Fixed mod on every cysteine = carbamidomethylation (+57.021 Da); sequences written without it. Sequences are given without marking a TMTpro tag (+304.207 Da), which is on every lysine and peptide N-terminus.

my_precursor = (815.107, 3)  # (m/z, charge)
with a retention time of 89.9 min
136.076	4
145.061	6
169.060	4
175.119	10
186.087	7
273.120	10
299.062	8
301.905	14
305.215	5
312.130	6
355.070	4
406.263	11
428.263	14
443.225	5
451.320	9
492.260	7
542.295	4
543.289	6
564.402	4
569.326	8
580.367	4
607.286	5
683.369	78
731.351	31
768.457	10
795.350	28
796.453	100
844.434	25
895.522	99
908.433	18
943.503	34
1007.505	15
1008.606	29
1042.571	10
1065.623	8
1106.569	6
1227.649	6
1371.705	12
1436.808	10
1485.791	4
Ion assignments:
| m/z | ion |
|---|---|
| 175.119 | y1 |
| 492.260 | y4 |
| 607.286 | y5 |
| 795.350 | y7 |
| 908.433 | y8 |
| 1007.505 | y9 |
| 1106.569 | y10 |
| 406.263 | b1 |
| 569.326 | b2 |
| 683.369 | b3 |
| 796.453 | b4 |
| 895.522 | b5 |
| 1008.606 | b6 |
| 1065.623 | b7 |
| 1436.808 | b11 |
| 428.263 | y4-64 |
| 543.289 | y5-64 |
| 731.351 | y7-64 |
| 844.434 | y8-64 |
| 943.503 | y9-64 |
| 1042.571 | y10-64 |
| 1227.649 | y12-64 |
| 1371.705 | y14-64 |
| 768.457 | a4 |
| 145.061 | internal GS |
| 186.087 | internal GQ |
| 273.120 | internal SGQ |
| 136.076 | imm(Y) |
| 305.215 | tag ion |
Top candidate: TYNIVLGSGQVVLGMDM(+15.99)GLR, near certain, 99%
Modified residues: oxidation on M17
Formula: C100[13C]7H180N26[15N]2O32S2
Calculated mass: 2442.2935 Da
Share of listed intensity explained: 90%
Cleavages seen: 14 of 19
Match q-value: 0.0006
Precursor neutral mass: 2442.299 Da

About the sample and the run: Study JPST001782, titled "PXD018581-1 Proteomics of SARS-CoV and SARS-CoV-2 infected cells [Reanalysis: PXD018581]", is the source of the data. Sample details: organism: Homo sapiens; strain: H1299; material: cells. Enzyme: trypsin. Measurements were performed with Q Exactive HF-X as the instrument.